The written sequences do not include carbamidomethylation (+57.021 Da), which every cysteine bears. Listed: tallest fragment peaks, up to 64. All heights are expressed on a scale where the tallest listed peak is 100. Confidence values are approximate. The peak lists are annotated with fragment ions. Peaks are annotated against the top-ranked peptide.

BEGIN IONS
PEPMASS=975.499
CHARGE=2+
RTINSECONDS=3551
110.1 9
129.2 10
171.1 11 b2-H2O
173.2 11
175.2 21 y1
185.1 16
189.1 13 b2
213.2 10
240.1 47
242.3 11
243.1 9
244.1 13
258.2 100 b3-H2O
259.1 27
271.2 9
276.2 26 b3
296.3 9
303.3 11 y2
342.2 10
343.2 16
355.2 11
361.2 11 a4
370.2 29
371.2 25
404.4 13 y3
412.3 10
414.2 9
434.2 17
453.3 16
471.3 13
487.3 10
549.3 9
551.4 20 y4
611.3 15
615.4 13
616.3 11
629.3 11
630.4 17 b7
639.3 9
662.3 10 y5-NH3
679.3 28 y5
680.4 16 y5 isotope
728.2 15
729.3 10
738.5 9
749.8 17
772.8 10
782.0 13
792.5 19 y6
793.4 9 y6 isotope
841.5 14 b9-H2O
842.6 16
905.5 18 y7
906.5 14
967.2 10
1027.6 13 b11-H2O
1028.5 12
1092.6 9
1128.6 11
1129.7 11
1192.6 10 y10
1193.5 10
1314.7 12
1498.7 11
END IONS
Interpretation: TSSLPSGQTSVLLQM[Oxidation]TQR (0.99)
Modified residues: oxidation on M15; Matched intensity: 39%; Precursor neutral mass: 1948.983 Da

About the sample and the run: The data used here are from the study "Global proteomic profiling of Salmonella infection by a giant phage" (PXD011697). Experimental condition: organism: Salmonella enterica serovar Typhimurium; material: cells; medium: M9CA medium with glucose. Cleavage enzyme: trypsin. Analysis was carried out on Orbitrap Fusion Lumos. MS2 resolution: low (0.5 m/z tolerance).